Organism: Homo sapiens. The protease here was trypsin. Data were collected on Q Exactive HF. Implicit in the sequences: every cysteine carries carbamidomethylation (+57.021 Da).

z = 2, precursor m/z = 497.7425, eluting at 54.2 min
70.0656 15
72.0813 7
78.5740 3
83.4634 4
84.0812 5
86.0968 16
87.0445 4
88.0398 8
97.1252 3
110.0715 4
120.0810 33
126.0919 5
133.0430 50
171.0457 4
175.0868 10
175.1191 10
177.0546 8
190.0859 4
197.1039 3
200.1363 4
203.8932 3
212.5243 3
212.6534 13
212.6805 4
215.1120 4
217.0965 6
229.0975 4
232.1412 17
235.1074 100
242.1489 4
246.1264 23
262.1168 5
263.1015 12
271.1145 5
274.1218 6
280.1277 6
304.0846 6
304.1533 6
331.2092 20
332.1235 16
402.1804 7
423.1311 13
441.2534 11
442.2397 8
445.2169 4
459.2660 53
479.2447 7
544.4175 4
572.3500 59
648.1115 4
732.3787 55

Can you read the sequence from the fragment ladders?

Precursor m/z = 497.7425, charge = 2+, neutral mass = 993.470 Da.

The y-ion series, read from the C-terminus, with a start of 19.018 (water plus a proton):
y1 175.1191: +156.1013 = R
y2 232.1412: +57.0221 = G
y3 331.2092: +99.0680 = V
y4 459.2660: +128.0568 = Q
y5 572.3500: +113.0840 = L/I
y6 732.3787: +160.0287 = C(+57.02)
From: last y ion; to: whole peptide (MH+); difference: 262.10 = a mass that would fit D + F, or M + M

b series, reading in from the N-terminus, initial value a proton (1.007):
b2 263.1015: +262.0942 = a mass that would fit D + F, or M + M
b3 423.1311: +160.0296 = C(+57.02)

That gives [262.0942 Da]CLQVGR; these steps do not settle the rest. L is written for L/I.

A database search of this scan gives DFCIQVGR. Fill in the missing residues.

- DF: calculated 262.095, observed 262.0942
Calculated mass 993.470 Da; observed 993.470 Da.

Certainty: almost certain
What each peak is:
- y1, 175.1191
- y2, 232.1412
- y3, 331.2092
- y4, 459.2660
- y5, 572.3500
- y6, 732.3787
- b2, 263.1015
- b3, 423.1311
- y2-NH3, 215.1120
- y4-H2O, 441.2534
- y4-NH3, 442.2397
- a1, 88.0398
- a2, 235.1074
- int(IQ), 242.1489
- int(CI-CO), 246.1264
- int(CI), 274.1218
- int(CIQ), 402.1804
- immonium V, 72.0813
- immonium L/I, 86.0968
- immonium F, 120.0810
- immonium C(cam), 133.0430